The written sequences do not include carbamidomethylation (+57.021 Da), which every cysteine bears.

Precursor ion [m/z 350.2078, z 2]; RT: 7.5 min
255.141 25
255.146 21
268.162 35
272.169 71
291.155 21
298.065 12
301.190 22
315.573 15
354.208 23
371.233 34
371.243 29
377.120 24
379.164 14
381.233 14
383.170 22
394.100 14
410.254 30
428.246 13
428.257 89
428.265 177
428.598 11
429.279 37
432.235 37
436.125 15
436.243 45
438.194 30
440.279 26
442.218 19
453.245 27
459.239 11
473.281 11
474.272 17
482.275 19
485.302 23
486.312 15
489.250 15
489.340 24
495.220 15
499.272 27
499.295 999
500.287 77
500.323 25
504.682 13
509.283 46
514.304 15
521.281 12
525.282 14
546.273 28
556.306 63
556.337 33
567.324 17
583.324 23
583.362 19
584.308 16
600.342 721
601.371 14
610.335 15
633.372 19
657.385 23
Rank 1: VTAGVPR (prob. 98%)
Modified residues: none
Theoretical neutral mass: 698.4075 Da
Precursor error: -9.2 ppm
Backbone bonds with an ion: 5 of 6
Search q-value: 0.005
From protein: Malate dehydrogenase (mdh, Q9A2B1)
Position in protein: 77-83
Taxon: Caulobacter vibrioides
Measured neutral mass: 698.401 Da
Specificity: one end was not made by the enzyme
Fragment matches:
y2-NH3	255.146
y2	272.169
y3-NH3	354.208
y3	371.243
b5	428.246
y4	428.265
y5-NH3	482.275
y5	499.295
y6-NH3	583.324
y6	600.342

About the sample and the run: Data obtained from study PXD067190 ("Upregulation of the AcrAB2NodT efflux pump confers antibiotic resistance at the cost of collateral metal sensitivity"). Sample origin: Caulobacter vibrioides. Sample conditions: material: whole cells (total protein fraction). The digest was prepared with trypsin. These spectra were measured on timsTOF Pro.